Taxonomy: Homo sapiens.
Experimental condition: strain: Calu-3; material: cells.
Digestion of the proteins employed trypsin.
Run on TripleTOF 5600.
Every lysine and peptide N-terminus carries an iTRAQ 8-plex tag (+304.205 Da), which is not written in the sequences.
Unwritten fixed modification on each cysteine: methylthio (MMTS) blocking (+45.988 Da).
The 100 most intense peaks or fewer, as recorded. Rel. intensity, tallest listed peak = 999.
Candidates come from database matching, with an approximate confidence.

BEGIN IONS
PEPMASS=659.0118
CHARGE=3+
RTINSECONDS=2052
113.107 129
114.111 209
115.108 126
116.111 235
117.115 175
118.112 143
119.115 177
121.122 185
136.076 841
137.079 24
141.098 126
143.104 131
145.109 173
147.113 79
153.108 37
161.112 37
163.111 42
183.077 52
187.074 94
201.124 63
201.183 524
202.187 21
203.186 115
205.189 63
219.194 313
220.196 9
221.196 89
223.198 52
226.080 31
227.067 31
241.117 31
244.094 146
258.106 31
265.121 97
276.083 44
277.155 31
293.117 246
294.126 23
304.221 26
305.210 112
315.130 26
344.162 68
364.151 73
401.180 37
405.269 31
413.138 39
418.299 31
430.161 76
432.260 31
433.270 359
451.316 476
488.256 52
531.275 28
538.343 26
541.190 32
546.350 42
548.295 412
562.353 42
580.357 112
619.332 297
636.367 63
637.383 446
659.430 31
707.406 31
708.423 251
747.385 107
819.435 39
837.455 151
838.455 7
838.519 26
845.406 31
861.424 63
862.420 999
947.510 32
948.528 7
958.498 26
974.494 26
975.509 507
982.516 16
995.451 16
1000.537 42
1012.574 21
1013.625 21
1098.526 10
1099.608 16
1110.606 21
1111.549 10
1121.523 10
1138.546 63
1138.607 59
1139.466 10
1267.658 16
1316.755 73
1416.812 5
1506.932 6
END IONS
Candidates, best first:
  QDAQDLYEAGEK 99%
Chemical formula: C71[13C]14H135N21[15N]2O30
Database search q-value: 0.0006
Organism: Homo sapiens
Measured neutral mass: 1974.014 Da
Residues whose order the peaks leave open: none
Annotated peaks: 113.107 (reporter) | 114.111 (reporter) | 115.108 (reporter) | 116.111 (reporter) | 117.115 (reporter) | 118.112 (reporter) | 119.115 (reporter) | 121.122 (reporter) | 136.076 (immonium Y) | 137.079 (immonium Y 13C) | 244.094 (int QD) | 258.106 (int EAG) | 277.155 (int LY) | 305.210 (whole tag) | 315.130 (int DAQ) | 364.151 (int YEA) | 405.269 (a1) | 433.270 (b1) | 451.316 (y1) | 531.275 (b2-NH3) | 548.295 (b2) | 562.353 (y2-H2O) | 580.357 (y2) | 619.332 (b3) | 637.383 (y3) | 708.423 (y4) | 747.385 (b4) | 819.435 (y5-H2O) | 837.455 (y5) | 838.455 (y5 13C) | 845.406 (b5-NH3) | 862.420 (b5) | 947.510 (a6) | 975.509 (b6) | 982.516 (y6-H2O) | 1000.537 (y6) | 1121.523 (b7-NH3) | 1138.546 (b7)